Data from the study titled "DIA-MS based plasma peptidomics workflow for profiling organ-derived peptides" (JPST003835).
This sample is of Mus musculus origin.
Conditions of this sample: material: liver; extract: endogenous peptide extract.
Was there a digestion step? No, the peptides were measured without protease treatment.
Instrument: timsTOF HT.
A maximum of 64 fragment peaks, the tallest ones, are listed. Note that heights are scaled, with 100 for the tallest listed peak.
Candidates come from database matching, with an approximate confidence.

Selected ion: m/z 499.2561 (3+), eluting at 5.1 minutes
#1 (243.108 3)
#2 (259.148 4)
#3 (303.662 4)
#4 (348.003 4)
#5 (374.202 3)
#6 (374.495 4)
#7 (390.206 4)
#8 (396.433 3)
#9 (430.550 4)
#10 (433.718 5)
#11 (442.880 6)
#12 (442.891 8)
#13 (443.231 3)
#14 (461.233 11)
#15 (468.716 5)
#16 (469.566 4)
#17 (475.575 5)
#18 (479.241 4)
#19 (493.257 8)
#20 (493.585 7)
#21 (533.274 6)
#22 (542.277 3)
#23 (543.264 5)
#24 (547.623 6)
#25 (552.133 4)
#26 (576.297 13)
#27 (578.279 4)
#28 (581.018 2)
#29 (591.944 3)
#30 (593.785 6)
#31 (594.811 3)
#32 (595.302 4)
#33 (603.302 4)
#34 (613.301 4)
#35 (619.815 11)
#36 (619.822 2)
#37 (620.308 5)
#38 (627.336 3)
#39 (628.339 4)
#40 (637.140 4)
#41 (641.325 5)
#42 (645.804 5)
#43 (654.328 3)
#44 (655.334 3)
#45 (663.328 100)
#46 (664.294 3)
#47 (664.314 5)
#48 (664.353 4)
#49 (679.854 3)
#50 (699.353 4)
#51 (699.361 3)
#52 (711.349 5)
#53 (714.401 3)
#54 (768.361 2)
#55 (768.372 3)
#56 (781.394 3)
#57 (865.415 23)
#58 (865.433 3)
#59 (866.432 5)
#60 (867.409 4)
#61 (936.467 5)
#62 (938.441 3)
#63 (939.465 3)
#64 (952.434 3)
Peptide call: AVSSSKAPGPKQDSH
Estimated probability: 0.99
Explained intensity: 48%
Cleavages seen: 9 of 14
Protein: Protein ITPRID2 (Itprid2, Q922B9)
Position in protein: 1238-1252
Protein's organism: Mus musculus
Observed mass: 1494.746 Da
Stretches of unproven order: S5-K6, P10-D13, S14-H15
Explained peaks: 243.108 y2 | 475.575 y14+++ | 493.257 precursor-H2O+++ | 493.585 precursor-NH3+++ | 576.297 y11++ | 619.815 y12++ | 627.336 b13++ | 654.328 y13-H2O++ | 663.328 y13++ | 711.349 y6 | 768.361 y7 | 865.415 y8 | 865.433 b10-NH3 | 936.467 y9